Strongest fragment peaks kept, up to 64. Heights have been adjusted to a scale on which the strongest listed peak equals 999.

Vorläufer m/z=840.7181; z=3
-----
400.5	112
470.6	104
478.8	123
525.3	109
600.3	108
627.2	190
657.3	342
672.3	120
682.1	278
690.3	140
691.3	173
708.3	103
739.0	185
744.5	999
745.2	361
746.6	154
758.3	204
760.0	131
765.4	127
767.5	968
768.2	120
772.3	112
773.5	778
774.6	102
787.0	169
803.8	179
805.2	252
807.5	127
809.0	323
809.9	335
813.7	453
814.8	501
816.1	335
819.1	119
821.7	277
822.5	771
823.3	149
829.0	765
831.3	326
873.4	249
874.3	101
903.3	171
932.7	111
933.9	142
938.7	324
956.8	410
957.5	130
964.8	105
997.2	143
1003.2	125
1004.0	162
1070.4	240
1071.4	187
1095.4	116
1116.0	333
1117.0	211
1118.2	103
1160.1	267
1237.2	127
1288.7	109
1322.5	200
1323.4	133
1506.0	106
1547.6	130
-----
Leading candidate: SDSPEEEEGQAYKNPTTGEIGGPK
P(correct): 0.99
Also possible: none
Modifications: none; Molecular formula: C105H162N28O44; Monoisotopic mass: 2519.1300 Da; Explained intensity: 33%; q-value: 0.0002; Protein match: Succinate dehydrogenase assembly factor 4, mitochondrial (KP509_25G075800, A0A8T2RRS0); Taxon: Ceratopteris richardii; Observed mass: 2519.132 Da
Peaks accounted for: y21 3+ (744.5); y22 3+ (773.5); y7 (657.3); y16 2+ (809.9); y21 2+ (1116.0); b15 2+ (831.3); y18 2+ (938.7); y11 (1070.4); y8 (758.3); b12 (1322.5); b6-H2O (627.2); y11 iso1 (1071.4); b8 (903.3); b12 iso1 (1323.4); y19 2+ (1003.2); y13-H2O 2+ (672.3); b17 2+ (932.7); y6 (600.3)

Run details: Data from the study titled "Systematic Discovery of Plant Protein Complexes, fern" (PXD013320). Sample organism: Ceratopteris richardii. Recorded for this sample: run type: fraction series; material: frond extract; extract: native extract, size exclusion chromatography. The protease used was trypsin. The instrument used was Orbitrap Fusion. The fragment scans are low resolution (about ±0.5 m/z).